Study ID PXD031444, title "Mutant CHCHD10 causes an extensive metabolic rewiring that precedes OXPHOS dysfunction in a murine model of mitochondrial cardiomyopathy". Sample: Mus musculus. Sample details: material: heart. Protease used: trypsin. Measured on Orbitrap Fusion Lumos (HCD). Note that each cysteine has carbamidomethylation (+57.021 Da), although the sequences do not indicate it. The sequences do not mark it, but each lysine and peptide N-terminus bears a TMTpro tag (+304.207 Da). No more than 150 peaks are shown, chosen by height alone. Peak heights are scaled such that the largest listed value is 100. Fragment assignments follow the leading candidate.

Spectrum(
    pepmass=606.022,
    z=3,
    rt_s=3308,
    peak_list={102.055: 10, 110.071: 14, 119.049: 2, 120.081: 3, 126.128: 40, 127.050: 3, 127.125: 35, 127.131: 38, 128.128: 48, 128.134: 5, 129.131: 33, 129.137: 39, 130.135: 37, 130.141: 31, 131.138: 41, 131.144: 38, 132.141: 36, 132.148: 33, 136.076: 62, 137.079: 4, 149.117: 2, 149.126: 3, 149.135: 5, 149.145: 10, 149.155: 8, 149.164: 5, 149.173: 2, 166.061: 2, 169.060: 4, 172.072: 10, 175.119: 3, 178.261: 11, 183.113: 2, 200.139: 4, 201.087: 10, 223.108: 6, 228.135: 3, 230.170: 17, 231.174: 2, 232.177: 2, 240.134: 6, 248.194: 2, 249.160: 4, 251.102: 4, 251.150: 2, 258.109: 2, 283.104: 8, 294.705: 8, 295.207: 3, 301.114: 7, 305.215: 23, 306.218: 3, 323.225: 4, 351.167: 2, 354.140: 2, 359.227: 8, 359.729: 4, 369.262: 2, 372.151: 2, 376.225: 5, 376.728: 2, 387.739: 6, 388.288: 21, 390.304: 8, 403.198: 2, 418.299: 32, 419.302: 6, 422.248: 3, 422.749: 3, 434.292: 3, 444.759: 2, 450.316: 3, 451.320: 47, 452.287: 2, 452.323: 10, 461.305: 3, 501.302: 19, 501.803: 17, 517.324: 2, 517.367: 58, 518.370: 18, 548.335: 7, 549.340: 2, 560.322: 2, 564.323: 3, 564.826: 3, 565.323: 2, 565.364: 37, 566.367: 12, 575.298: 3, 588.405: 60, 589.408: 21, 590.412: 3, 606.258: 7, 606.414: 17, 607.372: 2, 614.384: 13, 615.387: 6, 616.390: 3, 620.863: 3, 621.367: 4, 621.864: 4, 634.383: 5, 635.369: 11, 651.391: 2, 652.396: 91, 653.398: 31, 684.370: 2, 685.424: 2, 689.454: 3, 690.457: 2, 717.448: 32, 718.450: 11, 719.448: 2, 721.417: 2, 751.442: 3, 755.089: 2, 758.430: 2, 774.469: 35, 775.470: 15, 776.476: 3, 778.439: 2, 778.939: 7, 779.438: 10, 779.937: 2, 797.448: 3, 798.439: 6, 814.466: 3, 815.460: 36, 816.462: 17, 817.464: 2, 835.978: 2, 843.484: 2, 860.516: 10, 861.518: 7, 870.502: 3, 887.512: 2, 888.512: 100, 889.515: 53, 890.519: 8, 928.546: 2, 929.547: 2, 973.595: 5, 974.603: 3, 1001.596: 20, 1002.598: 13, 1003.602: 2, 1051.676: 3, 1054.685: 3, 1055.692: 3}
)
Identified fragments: 451.32 -> y1 +K, 565.36 -> y2 +N, 652.40 -> y3 +S, 815.46 -> y4 +Y, 928.55 -> y5 +L, 418.30 -> b1 +L, 517.37 -> b2 +V, 588.41 -> b3 +A, 717.45 -> b4 +E, 774.47 -> b5 +G, 888.51 -> b6 +N, 1001.60 -> b7 +L, 434.29 -> y1-NH3, 548.34 -> y2-NH3, 634.38 -> y3-H2O, 635.37 -> y3-NH3, 797.45 -> y4-H2O, 798.44 -> y4-NH3, 870.50 -> b6-H2O, 390.30 -> a1, 689.45 -> a4, 860.52 -> a6, 973.60 -> a7, 172.07 -> GN internal, 200.14 -> NL-CO internal, 201.09 -> AE internal, 223.11 -> YS-CO internal, 228.14 -> NL internal, 251.10 -> YS internal, 258.11 -> AEG internal, 283.10 -> EGN-H2O internal, 301.11 -> EGN internal, 372.15 -> AEGN internal, 102.06 -> E immonium, 136.08 -> Y immonium, 305.22 -> tag ion, 126.13 -> reporter ion, 127.13 -> reporter ion, 127.13 -> reporter ion, 128.13 -> reporter ion, 128.13 -> reporter ion, 129.13 -> reporter ion, 129.14 -> reporter ion, 130.14 -> reporter ion, 130.14 -> reporter ion, 131.14 -> reporter ion, 131.14 -> reporter ion, 132.14 -> reporter ion, 132.15 -> reporter ion, 137.08 -> Y immonium isotope, 306.22 -> tag ion isotope, 419.30 -> b1 isotope, 452.32 -> y1 isotope, 518.37 -> b2 isotope, 549.34 -> y2-NH3 isotope, 566.37 -> y2 isotope, 589.41 -> b3 isotope, 590.41 -> b3 2nd isotope, 653.40 -> y3 isotope, 690.46 -> a4 isotope, 718.45 -> b4 isotope, 719.45 -> b4 2nd isotope, 775.47 -> b5 isotope, 776.48 -> b5 2nd isotope, 816.46 -> y4 isotope, 817.46 -> y4 2nd isotope, 861.52 -> a6 isotope, 889.52 -> b6 isotope, 890.52 -> b6 2nd isotope, 929.55 -> y5 isotope, 974.60 -> a7 isotope, 1002.60 -> b7 isotope, 1003.60 -> b7 2nd isotope
Proposed peptides: {"LVAEGNLYSNK": 0.99}
Mods: only the fixed ones; Bond coverage: 10 of 10